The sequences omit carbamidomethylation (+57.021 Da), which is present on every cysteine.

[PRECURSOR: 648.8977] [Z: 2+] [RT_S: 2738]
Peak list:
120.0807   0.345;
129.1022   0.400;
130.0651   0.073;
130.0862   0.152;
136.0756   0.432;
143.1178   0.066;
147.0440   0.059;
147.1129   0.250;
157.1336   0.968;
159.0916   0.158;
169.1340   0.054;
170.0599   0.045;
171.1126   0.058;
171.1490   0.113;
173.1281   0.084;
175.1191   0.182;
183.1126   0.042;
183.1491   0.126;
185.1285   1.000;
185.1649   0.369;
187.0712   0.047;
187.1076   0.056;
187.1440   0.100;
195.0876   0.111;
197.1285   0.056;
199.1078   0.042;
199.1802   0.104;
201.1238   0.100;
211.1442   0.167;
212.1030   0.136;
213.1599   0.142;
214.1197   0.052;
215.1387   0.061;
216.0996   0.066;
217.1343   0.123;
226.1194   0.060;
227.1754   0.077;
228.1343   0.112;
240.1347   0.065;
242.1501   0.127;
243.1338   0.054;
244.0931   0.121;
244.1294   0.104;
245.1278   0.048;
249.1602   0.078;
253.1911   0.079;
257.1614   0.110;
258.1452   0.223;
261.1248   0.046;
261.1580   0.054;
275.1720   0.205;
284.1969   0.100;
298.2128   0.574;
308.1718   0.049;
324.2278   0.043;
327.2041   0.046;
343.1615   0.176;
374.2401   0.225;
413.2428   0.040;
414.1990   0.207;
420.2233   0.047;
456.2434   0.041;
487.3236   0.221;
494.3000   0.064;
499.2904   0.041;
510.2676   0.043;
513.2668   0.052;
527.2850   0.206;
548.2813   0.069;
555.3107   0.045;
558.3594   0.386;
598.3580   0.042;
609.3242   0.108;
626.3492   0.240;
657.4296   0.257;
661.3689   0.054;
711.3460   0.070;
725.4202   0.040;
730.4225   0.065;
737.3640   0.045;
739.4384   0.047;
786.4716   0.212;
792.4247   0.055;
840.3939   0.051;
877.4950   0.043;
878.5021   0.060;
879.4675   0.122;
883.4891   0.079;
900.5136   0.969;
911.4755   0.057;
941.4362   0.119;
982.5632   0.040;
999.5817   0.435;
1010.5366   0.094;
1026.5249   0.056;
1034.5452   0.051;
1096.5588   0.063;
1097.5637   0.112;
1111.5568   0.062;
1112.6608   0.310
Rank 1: AILVNEVALVQK (confidence 0.50); else AILVNEVAIVQK (confidence 0.50)
Leucine and isoleucine cannot be told apart here.
Marked peaks (first sequence):
147.11  y1
275.17  y2
374.24  y3
487.32  y4
558.36  y5
657.43  y6
786.47  y7
900.51  y8
999.58  y9
1112.66  y10
185.13  b2
298.21  b3
739.44  b7
129.10  y1-H2O
130.09  y1-NH3
257.16  y2-H2O
258.15  y2-NH3
883.49  y8-NH3
982.56  y9-NH3
494.30  b5-NH3
157.13  a2
143.12  internal VA-CO
171.11  internal VA
185.16  internal LV-CO
199.18  internal IL-CO
213.16  internal LV
214.12  internal VN
216.10  internal NE-CO
227.18  internal IL
228.13  internal VQ
244.09  internal NE
284.20  internal VAL
327.20  internal LVN
343.16  internal VNE
413.24  internal EVAL
414.20  internal NEVA
456.24  internal LVNE

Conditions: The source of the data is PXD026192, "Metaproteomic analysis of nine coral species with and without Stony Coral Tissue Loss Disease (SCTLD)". Sample details: organism: Dichocoenia stokesii; material: coral nubbin (tissue with skeleton). enzyme=trypsin. Recorded on Orbitrap Fusion Lumos.